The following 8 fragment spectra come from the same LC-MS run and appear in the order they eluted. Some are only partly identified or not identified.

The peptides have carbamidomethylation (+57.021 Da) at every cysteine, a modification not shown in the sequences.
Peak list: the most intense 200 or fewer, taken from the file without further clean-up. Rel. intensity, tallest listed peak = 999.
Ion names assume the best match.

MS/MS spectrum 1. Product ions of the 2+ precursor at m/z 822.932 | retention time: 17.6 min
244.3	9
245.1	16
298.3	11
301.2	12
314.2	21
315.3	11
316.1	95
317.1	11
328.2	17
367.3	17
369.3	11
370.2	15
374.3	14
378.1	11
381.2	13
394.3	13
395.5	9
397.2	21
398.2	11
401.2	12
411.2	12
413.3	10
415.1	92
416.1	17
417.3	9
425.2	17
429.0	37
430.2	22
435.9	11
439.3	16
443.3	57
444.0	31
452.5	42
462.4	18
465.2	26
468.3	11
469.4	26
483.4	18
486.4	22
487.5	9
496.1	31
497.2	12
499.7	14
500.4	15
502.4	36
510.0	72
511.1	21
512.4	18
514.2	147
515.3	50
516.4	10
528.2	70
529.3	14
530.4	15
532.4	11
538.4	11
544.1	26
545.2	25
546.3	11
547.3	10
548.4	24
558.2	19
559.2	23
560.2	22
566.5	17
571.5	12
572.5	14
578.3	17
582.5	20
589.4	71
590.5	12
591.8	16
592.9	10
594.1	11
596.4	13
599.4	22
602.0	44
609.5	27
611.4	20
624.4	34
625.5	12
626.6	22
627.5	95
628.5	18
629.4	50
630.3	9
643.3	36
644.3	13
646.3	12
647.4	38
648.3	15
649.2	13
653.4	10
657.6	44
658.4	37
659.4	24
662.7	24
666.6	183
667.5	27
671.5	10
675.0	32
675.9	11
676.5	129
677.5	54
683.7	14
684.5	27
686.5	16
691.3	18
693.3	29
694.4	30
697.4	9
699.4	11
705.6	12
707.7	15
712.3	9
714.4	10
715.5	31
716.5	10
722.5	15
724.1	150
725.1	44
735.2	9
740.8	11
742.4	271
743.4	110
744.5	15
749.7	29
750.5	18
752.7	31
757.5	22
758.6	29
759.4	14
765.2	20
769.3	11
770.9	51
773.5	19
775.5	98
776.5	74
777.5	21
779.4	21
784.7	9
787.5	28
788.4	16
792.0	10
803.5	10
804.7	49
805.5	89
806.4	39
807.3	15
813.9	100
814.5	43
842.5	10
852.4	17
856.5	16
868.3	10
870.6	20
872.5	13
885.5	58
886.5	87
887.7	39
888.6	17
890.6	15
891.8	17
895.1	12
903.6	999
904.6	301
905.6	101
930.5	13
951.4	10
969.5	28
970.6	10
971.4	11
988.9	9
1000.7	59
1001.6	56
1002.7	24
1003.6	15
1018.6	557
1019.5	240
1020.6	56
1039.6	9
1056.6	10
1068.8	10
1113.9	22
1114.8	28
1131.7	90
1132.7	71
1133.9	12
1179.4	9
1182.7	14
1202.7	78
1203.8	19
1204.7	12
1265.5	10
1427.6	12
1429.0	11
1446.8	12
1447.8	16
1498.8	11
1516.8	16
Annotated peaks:
mz,ion
502.4,y4
589.4,y5
676.5,y6
775.5,y7
903.6,y8
1018.6,y9
1131.7,y10
1202.7,y11
602.0,y11^2+
666.6,y12^2+
724.1,y13^2+
314.2,b3
443.3,b4
514.2,b5
627.5,b6
742.4,b7
870.6,b8
969.5,b9
757.5,y7-H2O
885.5,y8-H2O
886.5,y8-NH3
1000.7,y9-H2O
609.5,b6-H2O
415.1,a4
486.4,a5
599.4,a6
813.9,precursor-H2O^2+
515.3,b5 13C
590.5,y5 13C
628.5,b6 13C
677.5,y6 13C
743.4,b7 13C
887.7,y8-NH3 13C
904.6,y8 13C
970.6,b9 13C
1019.5,y9 13C
1132.7,y10 13C
1203.8,y11 13C
Suggested sequence: VVDEAIN(+0.98)QVSSQRAK
Probability: 98%
Modified residues: deamidation on N7 | Theoretical neutral mass: 1643.8479 Da | Bonds covered: 10 of 14 | Residues the ladder does not order: Q12-K15

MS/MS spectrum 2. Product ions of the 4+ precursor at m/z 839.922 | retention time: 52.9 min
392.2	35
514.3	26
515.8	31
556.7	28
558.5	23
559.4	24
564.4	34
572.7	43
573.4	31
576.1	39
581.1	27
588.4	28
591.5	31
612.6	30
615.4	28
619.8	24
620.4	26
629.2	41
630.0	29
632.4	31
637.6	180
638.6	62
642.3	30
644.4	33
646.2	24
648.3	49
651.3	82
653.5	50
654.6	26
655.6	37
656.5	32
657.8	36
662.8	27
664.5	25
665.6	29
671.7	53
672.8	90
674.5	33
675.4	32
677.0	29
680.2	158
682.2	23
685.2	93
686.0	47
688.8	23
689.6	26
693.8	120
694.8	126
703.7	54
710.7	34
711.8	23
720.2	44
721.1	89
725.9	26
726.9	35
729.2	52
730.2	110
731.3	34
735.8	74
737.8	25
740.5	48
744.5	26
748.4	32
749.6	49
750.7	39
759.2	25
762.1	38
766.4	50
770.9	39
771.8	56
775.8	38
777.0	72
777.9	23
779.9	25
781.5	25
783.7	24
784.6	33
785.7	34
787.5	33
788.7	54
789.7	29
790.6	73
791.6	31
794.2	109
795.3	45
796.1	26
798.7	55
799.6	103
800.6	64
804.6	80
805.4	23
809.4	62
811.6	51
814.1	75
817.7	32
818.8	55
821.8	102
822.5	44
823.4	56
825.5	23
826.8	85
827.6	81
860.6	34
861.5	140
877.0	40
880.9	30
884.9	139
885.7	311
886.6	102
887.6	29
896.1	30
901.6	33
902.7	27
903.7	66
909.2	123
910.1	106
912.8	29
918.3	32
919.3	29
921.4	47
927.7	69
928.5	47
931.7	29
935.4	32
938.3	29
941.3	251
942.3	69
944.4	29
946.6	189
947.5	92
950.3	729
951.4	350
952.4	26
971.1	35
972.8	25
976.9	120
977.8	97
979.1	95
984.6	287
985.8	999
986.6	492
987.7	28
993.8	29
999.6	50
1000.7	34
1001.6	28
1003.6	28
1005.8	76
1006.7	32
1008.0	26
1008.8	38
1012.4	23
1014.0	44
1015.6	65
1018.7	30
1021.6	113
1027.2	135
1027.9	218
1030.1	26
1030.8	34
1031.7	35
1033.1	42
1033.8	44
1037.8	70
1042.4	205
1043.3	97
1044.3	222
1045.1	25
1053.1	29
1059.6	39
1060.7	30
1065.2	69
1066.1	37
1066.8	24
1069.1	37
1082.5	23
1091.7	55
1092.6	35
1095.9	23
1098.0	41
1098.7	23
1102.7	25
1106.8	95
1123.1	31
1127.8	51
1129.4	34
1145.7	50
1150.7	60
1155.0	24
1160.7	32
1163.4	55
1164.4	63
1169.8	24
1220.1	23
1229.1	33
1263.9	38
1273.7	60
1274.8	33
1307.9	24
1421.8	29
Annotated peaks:
mz,ion
651.3,y5
799.6,y13^2+
950.3,y16^2+
985.8,y17^2+
1042.4,y18^2+
946.6,y24^3+
632.4,b5
901.6,b7
1273.7,b10
637.6,b10^2+
693.8,b11^2+
794.2,b13^2+
885.7,y15^2+ or y7
1274.8,b10 13C
Suggested sequence: YNQLLRIEDQLAETAQYHGINSFYNLNK at M+1
Probability: 55%
Other candidates: YNQLLRIEDQLAETAQ(+0.98)YHGINSFYNLNK [20%]

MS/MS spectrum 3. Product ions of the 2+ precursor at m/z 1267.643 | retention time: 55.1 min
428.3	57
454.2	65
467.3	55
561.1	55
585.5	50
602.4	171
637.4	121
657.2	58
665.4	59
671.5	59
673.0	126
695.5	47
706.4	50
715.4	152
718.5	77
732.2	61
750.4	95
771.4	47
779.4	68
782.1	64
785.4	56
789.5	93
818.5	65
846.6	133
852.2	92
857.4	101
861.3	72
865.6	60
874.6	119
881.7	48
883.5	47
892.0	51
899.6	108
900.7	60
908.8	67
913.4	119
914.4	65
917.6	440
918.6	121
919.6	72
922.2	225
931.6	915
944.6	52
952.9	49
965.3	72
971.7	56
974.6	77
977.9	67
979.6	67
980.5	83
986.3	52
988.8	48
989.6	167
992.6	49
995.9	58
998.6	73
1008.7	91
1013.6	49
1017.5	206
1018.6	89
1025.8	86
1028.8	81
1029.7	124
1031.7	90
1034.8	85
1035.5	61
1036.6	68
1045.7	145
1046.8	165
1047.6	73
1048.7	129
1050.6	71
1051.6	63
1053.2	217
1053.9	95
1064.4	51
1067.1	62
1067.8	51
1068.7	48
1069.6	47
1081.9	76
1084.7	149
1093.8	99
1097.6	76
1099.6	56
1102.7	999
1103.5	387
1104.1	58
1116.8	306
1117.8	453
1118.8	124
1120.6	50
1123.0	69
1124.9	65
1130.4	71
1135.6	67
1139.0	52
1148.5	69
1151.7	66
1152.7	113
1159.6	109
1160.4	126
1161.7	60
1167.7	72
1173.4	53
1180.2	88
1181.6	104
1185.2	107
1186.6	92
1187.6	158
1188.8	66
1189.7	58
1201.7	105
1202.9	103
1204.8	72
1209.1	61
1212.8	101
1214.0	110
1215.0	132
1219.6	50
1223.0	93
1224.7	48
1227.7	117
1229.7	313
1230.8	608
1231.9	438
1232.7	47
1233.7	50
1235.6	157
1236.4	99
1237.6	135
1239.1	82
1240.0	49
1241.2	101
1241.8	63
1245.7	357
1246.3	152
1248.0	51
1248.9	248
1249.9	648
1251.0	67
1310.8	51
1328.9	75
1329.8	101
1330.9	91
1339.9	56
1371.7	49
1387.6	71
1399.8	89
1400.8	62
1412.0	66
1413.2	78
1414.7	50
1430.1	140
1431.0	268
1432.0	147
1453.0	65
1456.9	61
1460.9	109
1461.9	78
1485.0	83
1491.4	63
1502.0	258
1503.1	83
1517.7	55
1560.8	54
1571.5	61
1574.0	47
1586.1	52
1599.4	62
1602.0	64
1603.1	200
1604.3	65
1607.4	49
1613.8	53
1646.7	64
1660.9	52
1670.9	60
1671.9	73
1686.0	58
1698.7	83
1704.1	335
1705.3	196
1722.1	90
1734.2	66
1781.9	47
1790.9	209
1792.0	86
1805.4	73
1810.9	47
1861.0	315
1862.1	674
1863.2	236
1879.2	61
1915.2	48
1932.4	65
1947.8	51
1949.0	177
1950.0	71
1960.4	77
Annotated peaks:
mz,ion
602.4,y5
846.6,y7
917.6,y8
1046.8,y9
1117.8,y10
1230.8,y11
1329.8,y12
1431.0,y13
1502.0,y14
1603.1,y15
1704.1,y16
1862.1,y18
931.6,y18^2+
1053.2,y21^2+
1102.7,y22^2+
1160.4,y23^2+
899.6,y8-H2O
1212.8,y11-H2O
1686.0,y16-H2O
1187.6,b13-H2O
1399.8,b15-H2O
1670.9,b18-H2O
1671.9,b18-NH3
1460.9,a16
1660.9,a18
918.6,y8 13C
1118.8,y10 13C
1188.8,b13-H2O 13C
1231.9,y11 13C
1330.9,y12 13C
1432.0,y13 13C
1503.1,y14 13C
1604.3,y15 13C
1863.2,y18 13C
Suggested sequence: TNDVAGDGTTTATVLAQ(+0.98)AMIREGLK
Probability: 95%
Modified residues: deamidation on Q17 | Theoretical neutral mass: 2533.2694 Da | Bonds covered: 15 of 24 | Residues the ladder does not order: T1-N2, A5-D7, G8-T9, M19-I20, R21-K25

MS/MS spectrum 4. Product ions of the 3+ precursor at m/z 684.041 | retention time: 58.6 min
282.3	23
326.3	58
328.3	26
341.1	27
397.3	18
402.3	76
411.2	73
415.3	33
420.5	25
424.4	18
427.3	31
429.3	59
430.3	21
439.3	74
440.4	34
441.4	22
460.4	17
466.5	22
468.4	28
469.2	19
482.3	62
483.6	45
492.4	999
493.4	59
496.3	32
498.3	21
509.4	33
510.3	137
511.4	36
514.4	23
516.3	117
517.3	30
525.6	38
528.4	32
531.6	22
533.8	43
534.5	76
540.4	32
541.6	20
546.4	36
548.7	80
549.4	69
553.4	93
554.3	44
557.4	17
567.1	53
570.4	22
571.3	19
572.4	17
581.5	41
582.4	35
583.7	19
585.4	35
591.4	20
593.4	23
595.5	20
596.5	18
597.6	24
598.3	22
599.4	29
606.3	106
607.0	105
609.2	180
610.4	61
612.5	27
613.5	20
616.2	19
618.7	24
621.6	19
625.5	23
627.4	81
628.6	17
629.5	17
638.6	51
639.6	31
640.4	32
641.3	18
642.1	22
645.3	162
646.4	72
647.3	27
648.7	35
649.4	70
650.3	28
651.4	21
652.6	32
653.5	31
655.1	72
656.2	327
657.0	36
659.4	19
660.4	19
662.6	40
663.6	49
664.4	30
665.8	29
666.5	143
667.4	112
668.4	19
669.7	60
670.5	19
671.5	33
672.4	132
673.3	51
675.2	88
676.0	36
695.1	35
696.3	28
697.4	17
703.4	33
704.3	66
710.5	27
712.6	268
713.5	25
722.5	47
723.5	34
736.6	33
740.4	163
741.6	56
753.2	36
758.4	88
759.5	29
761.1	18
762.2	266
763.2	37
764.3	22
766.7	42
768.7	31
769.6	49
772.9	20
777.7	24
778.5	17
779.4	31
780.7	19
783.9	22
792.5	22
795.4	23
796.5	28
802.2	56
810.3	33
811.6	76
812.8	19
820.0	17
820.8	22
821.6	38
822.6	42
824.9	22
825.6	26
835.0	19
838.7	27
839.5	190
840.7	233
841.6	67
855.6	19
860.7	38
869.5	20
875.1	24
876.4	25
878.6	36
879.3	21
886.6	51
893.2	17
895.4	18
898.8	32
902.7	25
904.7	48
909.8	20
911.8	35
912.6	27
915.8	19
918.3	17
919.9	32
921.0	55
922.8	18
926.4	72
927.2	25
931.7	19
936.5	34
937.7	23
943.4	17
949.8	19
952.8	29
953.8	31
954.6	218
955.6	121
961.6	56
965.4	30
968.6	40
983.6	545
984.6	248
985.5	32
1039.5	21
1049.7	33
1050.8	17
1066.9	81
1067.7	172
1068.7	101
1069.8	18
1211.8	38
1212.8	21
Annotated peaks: none made
Suggested sequence: none found

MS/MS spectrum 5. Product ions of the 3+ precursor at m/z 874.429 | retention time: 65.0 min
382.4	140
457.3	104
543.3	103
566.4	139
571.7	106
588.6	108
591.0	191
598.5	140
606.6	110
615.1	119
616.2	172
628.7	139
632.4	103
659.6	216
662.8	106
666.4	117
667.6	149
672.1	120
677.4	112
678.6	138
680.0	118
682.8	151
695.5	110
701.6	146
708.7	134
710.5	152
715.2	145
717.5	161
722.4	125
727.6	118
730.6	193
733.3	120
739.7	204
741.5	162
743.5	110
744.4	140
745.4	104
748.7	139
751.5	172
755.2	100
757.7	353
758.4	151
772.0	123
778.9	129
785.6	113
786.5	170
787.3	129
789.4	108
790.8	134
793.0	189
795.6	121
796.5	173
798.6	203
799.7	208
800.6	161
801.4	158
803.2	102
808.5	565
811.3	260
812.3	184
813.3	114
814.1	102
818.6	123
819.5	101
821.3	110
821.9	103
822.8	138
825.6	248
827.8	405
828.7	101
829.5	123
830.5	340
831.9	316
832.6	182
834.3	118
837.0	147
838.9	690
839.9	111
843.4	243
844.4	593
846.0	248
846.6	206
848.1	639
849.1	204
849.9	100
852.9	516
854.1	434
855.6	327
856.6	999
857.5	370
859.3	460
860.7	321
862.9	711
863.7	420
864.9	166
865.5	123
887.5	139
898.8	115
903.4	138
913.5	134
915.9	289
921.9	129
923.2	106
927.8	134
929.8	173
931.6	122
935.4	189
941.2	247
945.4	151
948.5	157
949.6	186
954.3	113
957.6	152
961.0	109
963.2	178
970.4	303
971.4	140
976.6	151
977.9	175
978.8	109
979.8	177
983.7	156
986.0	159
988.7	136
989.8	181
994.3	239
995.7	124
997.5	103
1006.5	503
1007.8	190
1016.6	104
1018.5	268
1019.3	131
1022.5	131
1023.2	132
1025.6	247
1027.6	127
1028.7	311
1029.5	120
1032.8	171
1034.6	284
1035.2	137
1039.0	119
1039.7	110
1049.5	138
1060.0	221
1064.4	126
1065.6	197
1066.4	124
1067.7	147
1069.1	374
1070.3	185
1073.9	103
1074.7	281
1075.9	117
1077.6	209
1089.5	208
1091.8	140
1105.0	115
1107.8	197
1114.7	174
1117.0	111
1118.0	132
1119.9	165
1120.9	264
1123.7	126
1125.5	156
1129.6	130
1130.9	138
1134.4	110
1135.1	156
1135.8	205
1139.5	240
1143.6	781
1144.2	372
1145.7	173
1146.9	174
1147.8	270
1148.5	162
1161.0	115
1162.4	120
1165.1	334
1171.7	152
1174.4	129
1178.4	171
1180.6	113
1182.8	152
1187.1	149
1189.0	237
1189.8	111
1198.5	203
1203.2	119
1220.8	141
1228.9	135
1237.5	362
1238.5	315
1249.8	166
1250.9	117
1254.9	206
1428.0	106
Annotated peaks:
mz,ion
949.6,y9
1006.5,y10
1107.8,y11
1220.8,y12
741.5,b7
855.6,b8
1025.6,b10
701.6,b13^2+
808.5,b15^2+
1143.6,b22^2+
Suggested sequence: AVEQAELNGLNDFLTGPNAIAFSTE
Probability: 90%
Modified residues: none | Theoretical neutral mass: 2620.2657 Da | Bonds covered: 8 of 24 | Peptide ends: one end was not made by the enzyme | Residues the ladder does not order: A1-L7, G9-L10, N11-F13, P17-F22, S23-E25

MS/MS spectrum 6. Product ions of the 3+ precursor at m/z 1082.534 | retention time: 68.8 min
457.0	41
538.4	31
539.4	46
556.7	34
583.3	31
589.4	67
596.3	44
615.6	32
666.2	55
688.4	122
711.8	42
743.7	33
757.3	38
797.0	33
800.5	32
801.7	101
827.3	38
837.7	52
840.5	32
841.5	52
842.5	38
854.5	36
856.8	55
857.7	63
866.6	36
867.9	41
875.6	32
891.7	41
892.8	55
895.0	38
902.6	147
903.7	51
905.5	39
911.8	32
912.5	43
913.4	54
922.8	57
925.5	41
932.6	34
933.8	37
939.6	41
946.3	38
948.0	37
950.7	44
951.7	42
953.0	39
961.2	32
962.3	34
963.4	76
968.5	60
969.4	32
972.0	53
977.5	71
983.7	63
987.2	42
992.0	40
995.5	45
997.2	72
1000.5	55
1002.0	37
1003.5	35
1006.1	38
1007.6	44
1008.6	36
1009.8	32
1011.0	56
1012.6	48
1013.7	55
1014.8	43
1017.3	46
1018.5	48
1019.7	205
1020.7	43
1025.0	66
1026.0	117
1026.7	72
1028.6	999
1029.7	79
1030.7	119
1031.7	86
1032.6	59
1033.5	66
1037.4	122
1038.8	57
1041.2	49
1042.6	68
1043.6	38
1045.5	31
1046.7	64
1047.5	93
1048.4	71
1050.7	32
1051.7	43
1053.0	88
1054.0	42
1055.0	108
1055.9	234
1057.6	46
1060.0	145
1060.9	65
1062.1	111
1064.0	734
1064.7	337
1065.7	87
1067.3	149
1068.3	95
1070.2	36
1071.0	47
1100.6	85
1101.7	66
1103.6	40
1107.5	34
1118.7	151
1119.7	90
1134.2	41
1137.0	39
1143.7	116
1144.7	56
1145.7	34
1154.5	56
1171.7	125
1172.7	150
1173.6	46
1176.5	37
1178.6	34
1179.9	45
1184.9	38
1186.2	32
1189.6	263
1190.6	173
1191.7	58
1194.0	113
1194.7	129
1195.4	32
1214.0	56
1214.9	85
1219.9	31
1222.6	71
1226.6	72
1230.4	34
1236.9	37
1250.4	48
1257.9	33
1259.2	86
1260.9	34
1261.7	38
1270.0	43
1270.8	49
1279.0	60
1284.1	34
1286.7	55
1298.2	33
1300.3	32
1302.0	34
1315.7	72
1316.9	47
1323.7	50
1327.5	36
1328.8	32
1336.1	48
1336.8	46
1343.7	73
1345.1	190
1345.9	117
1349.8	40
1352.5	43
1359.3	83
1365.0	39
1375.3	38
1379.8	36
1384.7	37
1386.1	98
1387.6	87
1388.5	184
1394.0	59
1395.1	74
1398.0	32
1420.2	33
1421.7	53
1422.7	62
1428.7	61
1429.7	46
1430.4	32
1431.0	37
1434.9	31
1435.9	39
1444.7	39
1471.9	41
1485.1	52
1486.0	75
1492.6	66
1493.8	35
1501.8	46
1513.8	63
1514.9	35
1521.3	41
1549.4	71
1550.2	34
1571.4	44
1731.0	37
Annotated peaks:
mz,ion
589.4,y5
688.4,y6
801.7,y7
902.6,y8
1030.7,y9
1143.7,y10
1214.9,y11
1028.6,y19^2+
1064.0,y20^2+
1194.7,y23^2+
1259.2,y24^2+
1345.1,y26^2+
1118.7,b12
1189.6,b13
1286.7,b14
1513.8,b16
1019.7,y19-H2O^2+
1100.6,b12-H2O
1171.7,b13-H2O
903.7,y8 13C
1031.7,y9 13C
1119.7,b12 13C
1144.7,y10 13C
1190.6,b13 13C
1514.9,b16 13C
Suggested sequence: GLNTAVGDEGGFAPNLGSN(+0.98)EEALQTIVEAIEK at M+1
Probability: 75%
Other candidates: GLNTAVGDEGGFAPN(+0.98)LGSNEEALQTIVEAIEK at M+1 [15%]

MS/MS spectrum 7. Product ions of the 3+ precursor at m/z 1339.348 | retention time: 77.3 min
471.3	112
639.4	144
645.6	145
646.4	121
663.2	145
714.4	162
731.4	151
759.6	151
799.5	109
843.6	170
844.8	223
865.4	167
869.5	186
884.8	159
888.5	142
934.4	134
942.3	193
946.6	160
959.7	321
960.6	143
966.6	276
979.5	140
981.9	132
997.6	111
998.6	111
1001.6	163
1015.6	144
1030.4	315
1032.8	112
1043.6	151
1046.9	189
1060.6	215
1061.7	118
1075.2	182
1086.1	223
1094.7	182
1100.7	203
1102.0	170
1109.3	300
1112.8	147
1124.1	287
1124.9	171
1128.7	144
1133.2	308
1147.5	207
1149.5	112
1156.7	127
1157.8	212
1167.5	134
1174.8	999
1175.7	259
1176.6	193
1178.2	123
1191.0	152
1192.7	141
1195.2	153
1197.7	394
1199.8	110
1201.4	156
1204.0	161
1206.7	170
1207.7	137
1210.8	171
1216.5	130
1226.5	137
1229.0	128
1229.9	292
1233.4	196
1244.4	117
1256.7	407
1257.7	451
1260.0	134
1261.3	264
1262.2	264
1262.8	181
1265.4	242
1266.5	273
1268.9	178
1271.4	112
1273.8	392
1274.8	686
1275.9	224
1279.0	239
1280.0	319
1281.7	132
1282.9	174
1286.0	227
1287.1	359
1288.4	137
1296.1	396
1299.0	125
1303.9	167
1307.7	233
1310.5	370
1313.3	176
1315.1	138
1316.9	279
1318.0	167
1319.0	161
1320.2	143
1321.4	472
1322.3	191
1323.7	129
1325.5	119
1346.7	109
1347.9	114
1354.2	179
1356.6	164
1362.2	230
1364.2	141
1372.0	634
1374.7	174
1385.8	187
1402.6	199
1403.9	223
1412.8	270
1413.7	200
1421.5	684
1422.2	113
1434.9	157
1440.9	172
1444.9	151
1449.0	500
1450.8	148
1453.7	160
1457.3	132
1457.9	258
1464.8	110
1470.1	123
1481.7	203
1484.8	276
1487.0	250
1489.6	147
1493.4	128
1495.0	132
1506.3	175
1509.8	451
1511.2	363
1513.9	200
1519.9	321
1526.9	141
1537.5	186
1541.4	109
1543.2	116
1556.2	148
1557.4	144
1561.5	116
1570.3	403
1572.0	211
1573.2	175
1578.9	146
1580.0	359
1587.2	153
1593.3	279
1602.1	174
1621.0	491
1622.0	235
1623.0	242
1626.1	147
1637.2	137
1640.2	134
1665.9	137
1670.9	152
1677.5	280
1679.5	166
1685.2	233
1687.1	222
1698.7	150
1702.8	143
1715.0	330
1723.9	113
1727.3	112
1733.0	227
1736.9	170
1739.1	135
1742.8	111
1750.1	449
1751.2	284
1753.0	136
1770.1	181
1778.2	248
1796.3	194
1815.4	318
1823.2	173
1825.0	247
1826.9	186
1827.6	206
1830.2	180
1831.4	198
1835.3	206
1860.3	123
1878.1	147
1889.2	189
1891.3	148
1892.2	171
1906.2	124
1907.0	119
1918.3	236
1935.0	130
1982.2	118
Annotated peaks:
mz,ion
959.7,y9
1174.8,y11
1273.8,y12
1457.9,y14
1621.0,y15
1750.1,y16
1906.2,y18
1310.5,y24^2+
1511.2,y27^2+
1739.1,y32^2+
1796.3,y34^2+
1197.7,y34^3+
1509.8,b16
942.3,b19^2+
1982.2,b20
1156.7,y11-H2O
1440.9,y14-NH3
1733.0,y16-NH3
960.6,y9 13C
1175.7,y11 13C
1622.0,y15 13C
1751.2,y16 13C
Suggested sequence: VIGVGGGGNNAVNRMIEN(+0.98)EVQ(+0.98)GVEYIAVNTDAQALNLSK
Probability: 20%
Other candidates: VIGVGGGGNNAVNRMIEN(+0.98)EVQGVEYIAVNTDAQALNLSK at M+1 [20%]; VIGVGGGGNNAVNR(+0.98)MIENEVQ(+0.98)GVEYIAVNTDAQALNLSK [5%]; VIGVGGGGNNAVN(+0.98)R(+0.98)MIENEVQGVEYIAVNTDAQALNLSK [5%]

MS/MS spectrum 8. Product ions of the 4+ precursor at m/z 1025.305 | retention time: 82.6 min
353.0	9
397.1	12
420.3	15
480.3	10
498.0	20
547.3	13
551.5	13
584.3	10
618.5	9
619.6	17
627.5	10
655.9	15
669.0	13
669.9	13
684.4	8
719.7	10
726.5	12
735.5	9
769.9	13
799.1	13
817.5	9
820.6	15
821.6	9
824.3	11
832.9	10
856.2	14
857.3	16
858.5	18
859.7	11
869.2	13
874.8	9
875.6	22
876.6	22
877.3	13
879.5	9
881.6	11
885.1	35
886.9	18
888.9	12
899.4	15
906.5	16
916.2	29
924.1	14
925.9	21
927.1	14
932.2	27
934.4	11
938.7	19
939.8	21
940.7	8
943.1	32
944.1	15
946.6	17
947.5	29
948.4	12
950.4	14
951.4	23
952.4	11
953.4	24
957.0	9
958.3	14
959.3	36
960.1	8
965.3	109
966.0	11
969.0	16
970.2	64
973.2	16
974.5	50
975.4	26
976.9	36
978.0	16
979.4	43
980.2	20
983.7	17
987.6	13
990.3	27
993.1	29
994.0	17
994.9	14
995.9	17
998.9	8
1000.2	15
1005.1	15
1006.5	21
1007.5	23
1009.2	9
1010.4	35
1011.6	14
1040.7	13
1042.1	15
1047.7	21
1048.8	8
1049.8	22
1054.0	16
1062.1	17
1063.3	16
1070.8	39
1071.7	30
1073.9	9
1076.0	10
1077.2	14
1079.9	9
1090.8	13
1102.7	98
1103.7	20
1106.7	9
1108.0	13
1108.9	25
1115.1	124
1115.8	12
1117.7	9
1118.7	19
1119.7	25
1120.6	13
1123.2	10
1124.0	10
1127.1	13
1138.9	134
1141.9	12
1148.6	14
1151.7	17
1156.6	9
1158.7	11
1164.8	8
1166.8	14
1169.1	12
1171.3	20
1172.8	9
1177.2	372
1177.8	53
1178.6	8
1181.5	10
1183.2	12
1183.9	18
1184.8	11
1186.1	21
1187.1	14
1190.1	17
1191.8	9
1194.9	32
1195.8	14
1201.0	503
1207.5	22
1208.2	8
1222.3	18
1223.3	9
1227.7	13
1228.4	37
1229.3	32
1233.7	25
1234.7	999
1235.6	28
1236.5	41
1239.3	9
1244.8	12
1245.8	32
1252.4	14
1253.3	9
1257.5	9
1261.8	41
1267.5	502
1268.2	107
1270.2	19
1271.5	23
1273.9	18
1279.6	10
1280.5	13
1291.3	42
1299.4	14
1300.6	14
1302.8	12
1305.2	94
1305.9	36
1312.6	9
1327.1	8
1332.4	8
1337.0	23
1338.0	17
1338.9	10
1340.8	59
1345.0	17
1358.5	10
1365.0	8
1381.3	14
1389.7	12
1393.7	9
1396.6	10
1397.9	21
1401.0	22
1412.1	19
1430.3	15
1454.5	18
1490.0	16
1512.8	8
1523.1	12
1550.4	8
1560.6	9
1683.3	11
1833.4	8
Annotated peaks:
mz,ion
953.4,y8
1102.7,y21^2+
1115.1,y32^3+
1138.9,y33^3+
1177.2,y34^3+
1201.0,y35^3+
1234.7,y36^3+
1267.5,y37^3+
1305.2,y38^3+
Suggested sequence: ALIVTADANEAVALSARNIPGVTVVEAN(+0.98)GINVLDVVNHEK at M+1
Probability: 60%

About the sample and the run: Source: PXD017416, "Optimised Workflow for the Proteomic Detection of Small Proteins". Sample organism: Bacillus subtilis subsp. subtilis str. 168. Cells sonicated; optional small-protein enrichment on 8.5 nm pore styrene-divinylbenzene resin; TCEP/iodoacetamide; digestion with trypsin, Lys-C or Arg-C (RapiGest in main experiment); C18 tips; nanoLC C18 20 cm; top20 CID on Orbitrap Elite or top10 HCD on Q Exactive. Enzymatic digestion was performed using trypsin. These are CID spectra. Fragment m/z values are accurate only to about 0.5.